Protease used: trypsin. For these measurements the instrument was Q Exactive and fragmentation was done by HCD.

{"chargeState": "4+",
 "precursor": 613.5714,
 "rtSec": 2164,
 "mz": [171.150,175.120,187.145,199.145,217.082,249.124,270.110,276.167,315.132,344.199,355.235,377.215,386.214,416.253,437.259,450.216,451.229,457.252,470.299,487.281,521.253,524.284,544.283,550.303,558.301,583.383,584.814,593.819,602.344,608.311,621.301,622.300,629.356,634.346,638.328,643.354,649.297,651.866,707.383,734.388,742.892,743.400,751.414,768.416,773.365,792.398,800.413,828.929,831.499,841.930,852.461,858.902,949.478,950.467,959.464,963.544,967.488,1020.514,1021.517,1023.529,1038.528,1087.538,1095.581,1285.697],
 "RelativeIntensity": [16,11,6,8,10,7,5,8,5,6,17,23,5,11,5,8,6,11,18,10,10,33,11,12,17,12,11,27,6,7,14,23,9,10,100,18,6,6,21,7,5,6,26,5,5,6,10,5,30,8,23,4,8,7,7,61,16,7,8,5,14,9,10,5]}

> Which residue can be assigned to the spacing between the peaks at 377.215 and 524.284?
Gap of 147.069 observed, consistent with residue mass 147.068 for phenylalanine (F).

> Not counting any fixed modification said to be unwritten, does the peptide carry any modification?
Yes. The peptide carries the following: oxidation on M5.

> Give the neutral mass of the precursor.
Result 2450.256 Da; calc: (m/z − 1.00728) × 4.

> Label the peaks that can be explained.
y1 +R	175.120
y2 +T	276.167
y3 +T	377.215
y4 +F	524.284
y5 +N	638.328
y6 +L	751.414
y7 +T	852.461
y8 +D	967.488
y9 +A	1038.528
b2 +VV	199.145
b10 2+	550.303
b11 2+ +S	593.819
b12 +V	1285.697
b12 2+	643.354
b13 2+ +Q	707.383
b15 2+ +AD	800.413
y5-NH3	621.301
y6-NH3	734.388
y8-H2O	949.478
y8-NH3	950.467
y9-H2O	1020.514
b11-H2O 2+	584.814
b12-H2O 2+	634.346
b16-H2O 2+	841.930
a2	171.150
DT internal	217.082
FT internal	249.124
QAD internal	315.132
y9-H2O isotope	1021.517

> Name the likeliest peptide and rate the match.
VVKPM[Oxidation]RGTVDSVQADTLNFTTR, probability 0.99

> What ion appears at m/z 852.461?
You are looking at y7 at m/z 852.461, which corresponds to the last 7 residues (TLNFTTR), charge 1+.

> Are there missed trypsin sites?
1 (after R6).

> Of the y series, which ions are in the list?
y1, y2, y3, y4, y5, y6, y7, y8 and y9.